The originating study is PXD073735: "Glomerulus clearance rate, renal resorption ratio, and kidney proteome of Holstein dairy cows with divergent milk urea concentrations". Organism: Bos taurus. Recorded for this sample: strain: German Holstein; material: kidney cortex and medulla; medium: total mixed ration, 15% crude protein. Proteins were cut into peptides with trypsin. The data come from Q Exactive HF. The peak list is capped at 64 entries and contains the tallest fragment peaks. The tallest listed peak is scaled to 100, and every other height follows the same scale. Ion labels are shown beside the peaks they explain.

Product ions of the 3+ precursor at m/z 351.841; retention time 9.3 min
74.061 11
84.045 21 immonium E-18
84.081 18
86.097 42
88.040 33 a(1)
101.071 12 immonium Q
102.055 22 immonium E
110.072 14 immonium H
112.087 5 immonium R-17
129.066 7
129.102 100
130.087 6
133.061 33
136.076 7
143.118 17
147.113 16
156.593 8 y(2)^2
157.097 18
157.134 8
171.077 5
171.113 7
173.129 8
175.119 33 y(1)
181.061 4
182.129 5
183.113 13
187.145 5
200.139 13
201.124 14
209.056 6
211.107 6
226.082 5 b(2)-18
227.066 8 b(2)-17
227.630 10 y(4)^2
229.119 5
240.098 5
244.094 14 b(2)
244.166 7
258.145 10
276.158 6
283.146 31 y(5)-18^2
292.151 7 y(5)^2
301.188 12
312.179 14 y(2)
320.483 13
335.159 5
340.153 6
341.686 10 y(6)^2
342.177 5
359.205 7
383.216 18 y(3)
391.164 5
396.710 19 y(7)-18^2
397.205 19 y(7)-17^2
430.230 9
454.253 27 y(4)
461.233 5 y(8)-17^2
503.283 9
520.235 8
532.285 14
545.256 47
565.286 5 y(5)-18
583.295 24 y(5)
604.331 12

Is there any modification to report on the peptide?
Negative.

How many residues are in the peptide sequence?
Length: 9 residues.

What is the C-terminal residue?
R, that is, arginine.

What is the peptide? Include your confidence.
DQQVEAAHR - 99%

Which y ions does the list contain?
y1, y2, y3, y4, y5 and y6.

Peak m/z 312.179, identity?
The peak at m/z 312.179 is assigned to y(2), which represents the last 2 residues (HR), charge 1+.

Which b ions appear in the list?
b2.

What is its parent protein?
Reticulophagy regulator family member 3 (RETREG3, E1BBW7), residues 32 to 40.